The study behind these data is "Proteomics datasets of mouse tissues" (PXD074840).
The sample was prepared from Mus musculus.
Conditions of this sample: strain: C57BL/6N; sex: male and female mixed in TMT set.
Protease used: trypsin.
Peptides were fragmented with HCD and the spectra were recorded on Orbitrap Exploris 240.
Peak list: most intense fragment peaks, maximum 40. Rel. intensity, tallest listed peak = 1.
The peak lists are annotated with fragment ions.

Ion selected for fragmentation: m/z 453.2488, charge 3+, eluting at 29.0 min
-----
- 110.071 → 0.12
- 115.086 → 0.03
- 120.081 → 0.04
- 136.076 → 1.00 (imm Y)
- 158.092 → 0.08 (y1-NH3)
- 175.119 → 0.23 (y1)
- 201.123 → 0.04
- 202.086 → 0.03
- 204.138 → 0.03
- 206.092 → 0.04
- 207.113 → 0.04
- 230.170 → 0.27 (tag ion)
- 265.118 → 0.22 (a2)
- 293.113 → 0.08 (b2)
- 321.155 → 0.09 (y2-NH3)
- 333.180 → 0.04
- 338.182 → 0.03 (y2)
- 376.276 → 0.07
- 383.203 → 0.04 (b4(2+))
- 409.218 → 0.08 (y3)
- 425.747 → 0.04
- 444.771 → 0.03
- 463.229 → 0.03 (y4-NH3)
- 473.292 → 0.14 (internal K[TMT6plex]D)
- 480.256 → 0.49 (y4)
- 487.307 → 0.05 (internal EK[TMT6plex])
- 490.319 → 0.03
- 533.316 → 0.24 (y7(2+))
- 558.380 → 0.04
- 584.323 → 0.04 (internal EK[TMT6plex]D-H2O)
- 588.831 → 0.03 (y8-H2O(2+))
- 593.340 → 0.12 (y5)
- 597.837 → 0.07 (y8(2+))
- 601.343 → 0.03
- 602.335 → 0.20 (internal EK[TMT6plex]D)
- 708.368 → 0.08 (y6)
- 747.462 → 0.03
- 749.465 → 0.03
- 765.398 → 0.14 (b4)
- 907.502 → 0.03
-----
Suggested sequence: YEK[TMT6plex]DIAAYR (0.99)
Modified residues: a TMT 6/10/11-plex tag on K3; Molecular formula: C59[13C]4H97N14[15N]O18; Theoretical neutral mass: 1356.7241 Da; Explained intensity: 84%; Bonds covered: 8 of 8; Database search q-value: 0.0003; Neutral mass: 1356.725 Da